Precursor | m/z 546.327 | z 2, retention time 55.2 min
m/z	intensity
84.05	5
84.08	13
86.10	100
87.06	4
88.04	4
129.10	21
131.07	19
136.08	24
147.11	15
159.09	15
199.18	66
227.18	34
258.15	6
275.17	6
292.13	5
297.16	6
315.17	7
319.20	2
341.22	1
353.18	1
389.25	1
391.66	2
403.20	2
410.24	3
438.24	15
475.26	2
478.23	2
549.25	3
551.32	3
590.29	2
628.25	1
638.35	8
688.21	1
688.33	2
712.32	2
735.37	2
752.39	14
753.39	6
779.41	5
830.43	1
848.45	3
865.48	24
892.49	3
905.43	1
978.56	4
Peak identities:
y1 +K	147.11
y2 +Q	275.17
y3 +Y	438.24
y4 +I	551.32
y5 +S	638.35
y6 +N	752.39
y7 +L	865.48
y8 +L	978.56
b2 +LL	227.18
y1-H2O	129.10
y2-NH3	258.15
y6-NH3	735.37
y7-NH3	848.45
a2	199.18
internal-YQ	292.13
internal-LNS-H2O	297.16
internal-LNS	315.17
imm Q-NH3	84.05
imm K-NH3	84.08
imm L/I	86.10
imm N	87.06
imm Y	136.08
Possible identities:
1. LLLNSIYQK | very high, 99%
Modified residues: none | Calculated monoisotopic mass: 1090.6386 Da | Matched intensity: 83% | Bond coverage: 8 of 8 | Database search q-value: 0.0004 | Protein match: Translation machinery-associated protein 46, putative (PF3D7_1244800, Q8I4Y3) | Protein positions: 71-79 | Measured neutral mass: 1090.639 Da | Residues the ladder does not order: none

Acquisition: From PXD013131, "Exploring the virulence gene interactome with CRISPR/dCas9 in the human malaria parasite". Sample: Plasmodium falciparum 3D7. Sample details: strain: 3D7. The peptides result from digestion with trypsin. The mass spectrometer used was Q Exactive HF-X, with HCD as the fragmentation method.